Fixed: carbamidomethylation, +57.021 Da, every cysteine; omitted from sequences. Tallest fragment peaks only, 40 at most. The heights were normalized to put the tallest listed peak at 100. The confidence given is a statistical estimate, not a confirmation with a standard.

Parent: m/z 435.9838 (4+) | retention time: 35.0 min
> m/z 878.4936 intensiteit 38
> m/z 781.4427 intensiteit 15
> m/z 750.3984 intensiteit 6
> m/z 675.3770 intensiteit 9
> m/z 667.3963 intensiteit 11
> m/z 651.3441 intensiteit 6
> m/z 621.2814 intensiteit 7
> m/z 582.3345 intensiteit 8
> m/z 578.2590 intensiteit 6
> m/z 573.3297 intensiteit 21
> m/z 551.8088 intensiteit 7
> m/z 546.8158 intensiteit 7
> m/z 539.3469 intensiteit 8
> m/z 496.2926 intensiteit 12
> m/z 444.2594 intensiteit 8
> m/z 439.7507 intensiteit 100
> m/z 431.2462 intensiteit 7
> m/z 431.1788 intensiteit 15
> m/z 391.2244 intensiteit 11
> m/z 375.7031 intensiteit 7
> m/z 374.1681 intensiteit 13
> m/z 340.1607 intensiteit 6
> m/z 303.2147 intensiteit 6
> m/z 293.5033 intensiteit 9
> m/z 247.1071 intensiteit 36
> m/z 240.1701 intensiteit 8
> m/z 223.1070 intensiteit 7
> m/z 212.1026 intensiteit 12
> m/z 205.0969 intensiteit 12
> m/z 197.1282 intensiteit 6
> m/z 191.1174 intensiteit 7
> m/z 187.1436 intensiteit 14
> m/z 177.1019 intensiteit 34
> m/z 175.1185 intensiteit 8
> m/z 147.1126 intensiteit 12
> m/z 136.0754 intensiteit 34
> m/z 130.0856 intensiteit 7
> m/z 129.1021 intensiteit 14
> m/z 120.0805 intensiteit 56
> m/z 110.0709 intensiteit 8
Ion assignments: 147.11: y1+, 303.21: y2+, 667.40: y5+, 781.44: y6+, 391.22: y6++, 878.49: y7+, 439.75: y7++, 293.50: y7+++, 496.29: y8++, 546.82: y9++, 582.33: y10++, 374.17: b3+, 578.26: b5+, 129.10: y1-H2O+, 130.09: y1-NH3+, 573.33: y10-H2O++, 675.38: y12-H2O++, 247.11: a2+, 177.10: internal GF-CO, 205.10: internal GF, 212.10: internal PN, 340.16: internal PNQ, 110.07: Imm-H, 120.08: Imm-F, 136.08: Imm-Y
Candidate: (-17.03)-QYVGFATLPNQVHRK
Match confidence: very strong
Not ruled out: -
Elemental formula: C80H121N23O21 | Bonds covered: 9 of 14 | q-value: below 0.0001 | Measured neutral mass: 1739.906 Da | Stretches of unproven order: Q1-V3, G4-F5, Q11-H13

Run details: The study's record names Homo sapiens and Mus musculus. Sample conditions: strain: C57BL/6; material: cerebellum; genotype: wild type; extract: whole tissue lysate (8 M urea); method: Orbitrap Exploris 480. enzyme=trypsin. Frag. method: HCD.